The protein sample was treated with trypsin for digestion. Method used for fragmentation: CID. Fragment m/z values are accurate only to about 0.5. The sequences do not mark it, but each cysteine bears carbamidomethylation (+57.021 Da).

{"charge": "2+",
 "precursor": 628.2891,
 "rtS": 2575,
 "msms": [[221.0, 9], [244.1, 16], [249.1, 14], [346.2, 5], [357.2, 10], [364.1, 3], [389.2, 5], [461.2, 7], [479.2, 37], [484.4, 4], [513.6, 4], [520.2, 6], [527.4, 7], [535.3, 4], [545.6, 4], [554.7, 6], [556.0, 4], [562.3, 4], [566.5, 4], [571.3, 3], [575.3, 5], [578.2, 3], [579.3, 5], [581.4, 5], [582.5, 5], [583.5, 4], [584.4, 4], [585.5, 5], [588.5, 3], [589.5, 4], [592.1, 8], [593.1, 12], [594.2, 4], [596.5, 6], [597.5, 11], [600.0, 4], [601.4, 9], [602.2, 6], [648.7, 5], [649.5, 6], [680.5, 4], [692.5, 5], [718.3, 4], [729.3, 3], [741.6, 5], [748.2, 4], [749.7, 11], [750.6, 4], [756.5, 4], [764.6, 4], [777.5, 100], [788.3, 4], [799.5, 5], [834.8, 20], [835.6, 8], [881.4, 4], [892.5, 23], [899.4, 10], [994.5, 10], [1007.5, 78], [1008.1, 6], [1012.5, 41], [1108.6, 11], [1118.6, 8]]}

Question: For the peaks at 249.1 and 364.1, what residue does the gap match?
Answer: Observed difference: 115.0. Matching residue: aspartate (D). Residue mass: 115.0.

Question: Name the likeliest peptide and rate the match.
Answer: FTDDPCYLPK
Probability: 99%
Other contenders: none found

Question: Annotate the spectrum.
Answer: 777.5 [y6] | 1007.5 [y8] | 1012.5 [b8] | 479.2 [b4] | 892.5 [y7] | 244.1 [y2] | 249.1 [b2] | 1108.6 [y9] | 899.4 [b7] | 994.5 [b8-H2O] | 357.2 [y3] | 221.0 [a2] | 461.2 [b4-H2O] | 520.2 [y4] | 346.2 [b3-H2O] | 881.4 [b7-H2O] | 680.5 [y5] | 718.3 [b6-H2O] | 364.1 [b3]